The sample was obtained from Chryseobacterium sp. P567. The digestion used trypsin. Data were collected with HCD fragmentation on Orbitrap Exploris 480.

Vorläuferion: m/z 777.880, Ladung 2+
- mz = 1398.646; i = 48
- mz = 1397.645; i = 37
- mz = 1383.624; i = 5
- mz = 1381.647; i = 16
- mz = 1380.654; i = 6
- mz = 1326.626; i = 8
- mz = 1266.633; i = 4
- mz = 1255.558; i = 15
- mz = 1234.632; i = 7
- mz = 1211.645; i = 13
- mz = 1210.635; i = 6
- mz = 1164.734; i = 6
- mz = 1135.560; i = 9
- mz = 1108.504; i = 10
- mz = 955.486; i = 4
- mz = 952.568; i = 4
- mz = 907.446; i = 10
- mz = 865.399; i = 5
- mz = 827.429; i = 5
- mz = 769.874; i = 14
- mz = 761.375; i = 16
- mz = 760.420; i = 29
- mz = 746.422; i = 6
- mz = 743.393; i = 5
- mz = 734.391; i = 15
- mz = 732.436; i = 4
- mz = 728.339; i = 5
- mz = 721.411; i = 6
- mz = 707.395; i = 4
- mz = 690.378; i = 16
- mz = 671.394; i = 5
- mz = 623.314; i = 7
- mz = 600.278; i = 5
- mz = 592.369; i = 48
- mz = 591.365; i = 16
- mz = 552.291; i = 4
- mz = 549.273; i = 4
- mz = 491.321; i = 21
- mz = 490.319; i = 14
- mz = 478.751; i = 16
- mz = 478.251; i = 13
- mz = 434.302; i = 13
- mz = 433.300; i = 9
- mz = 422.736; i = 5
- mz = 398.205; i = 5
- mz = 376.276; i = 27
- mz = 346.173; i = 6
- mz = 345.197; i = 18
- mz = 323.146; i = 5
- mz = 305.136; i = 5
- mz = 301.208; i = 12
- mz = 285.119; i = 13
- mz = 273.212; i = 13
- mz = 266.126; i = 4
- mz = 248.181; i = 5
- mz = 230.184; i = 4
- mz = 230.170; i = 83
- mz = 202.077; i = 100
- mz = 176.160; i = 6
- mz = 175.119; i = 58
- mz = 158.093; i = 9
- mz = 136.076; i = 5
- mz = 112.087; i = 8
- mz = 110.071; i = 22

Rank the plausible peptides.
* (+229.16)-AFNQHQFYDR [strong]

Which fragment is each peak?
230.170 tag ion | 175.119 y(1) | 110.071 H immonium | 690.378 b(4) | 478.251 b(6)++ | 273.212 a(1) | 301.208 b(1) | 158.093 y(1)-NH3 | 112.087 R-NH3 immonium | 1380.654 b(9) | 827.429 b(5) | 600.278 y(4) | 728.339 y(5) | 865.399 y(6) | 136.076 Y immonium | 955.486 b(6)

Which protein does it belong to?
Class I SAM-dependent RNA methyltransferase (EG352_21880, A0AAD0YZI5, Chryseobacterium indologenes), residues 70 to 79; it is shared, with other genes numbering 5.